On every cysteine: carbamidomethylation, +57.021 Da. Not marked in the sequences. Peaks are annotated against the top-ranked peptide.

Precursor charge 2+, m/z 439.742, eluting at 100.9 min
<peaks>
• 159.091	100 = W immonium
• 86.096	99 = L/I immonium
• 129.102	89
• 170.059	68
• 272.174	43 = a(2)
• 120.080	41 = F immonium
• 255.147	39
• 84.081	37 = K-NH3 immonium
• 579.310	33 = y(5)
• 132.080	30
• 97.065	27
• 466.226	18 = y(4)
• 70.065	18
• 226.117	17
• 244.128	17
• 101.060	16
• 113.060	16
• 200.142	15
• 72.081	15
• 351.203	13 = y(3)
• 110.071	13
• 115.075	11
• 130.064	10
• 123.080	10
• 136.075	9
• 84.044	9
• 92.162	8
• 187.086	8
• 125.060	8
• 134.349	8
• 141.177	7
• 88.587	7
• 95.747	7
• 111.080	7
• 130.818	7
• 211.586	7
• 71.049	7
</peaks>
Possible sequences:
1. WLIDKGF [high]
PTMs: none
Formula: C44H63N9O10
Monoisotopic mass: 877.4698 Da
Intensity explained: 43%
Cleavages seen: 3 of 6
Protein's organism: Mytilus edulis
Residues the ladder does not order: W1-L2, K5-F7

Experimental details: Species of origin: Mytilus edulis. Proteolysis: trypsin. Analysis was carried out on Q Exactive.